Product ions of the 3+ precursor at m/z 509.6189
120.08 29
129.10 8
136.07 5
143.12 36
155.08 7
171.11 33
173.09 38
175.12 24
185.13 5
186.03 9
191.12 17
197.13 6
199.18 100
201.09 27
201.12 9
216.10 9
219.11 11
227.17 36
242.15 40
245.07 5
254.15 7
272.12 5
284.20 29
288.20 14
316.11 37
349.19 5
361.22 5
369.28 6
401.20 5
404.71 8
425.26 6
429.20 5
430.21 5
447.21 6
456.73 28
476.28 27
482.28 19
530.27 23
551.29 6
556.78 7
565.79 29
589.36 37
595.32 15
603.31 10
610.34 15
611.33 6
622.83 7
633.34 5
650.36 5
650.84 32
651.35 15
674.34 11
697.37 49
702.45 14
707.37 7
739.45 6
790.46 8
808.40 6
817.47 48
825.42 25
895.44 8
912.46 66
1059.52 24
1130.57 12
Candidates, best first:
1. LLGLAFSQSQGHLR	secure
Mods: none; Matched intensity: 64%; Bonds covered: 13 of 13; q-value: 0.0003; Precursor neutral mass: 1525.835 Da; Order not shown by the fragments: none
Labelled peaks:
ion	m/z
a2	199.18
y8	912.46
y6	697.37
internal GLA	242.15
b2	227.17
internal LG-CO	143.12
internal LG	171.11
y12(2+)	650.84
b3	284.20
y10(2+)	565.79
immonium F	120.08
y8(2+)	456.73
y7	825.42
y9	1059.52
y1	175.12
y9(2+)	530.27
y4	482.28
internal AF-CO	191.12
y5	610.34
y2	288.20
y10	1130.57
internal AF	219.11
internal SQ	216.10
y7-NH3(2+)	404.71
y8-NH3	895.44
y10-H2O(2+)	556.78
y13(2+)	707.37
y7-NH3	808.40
y3	425.26
internal LA	185.13
y6(2+)	349.19

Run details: Protease: trypsin. The spectra come from Orbitrap Exploris 480, and fragmentation was by HCD.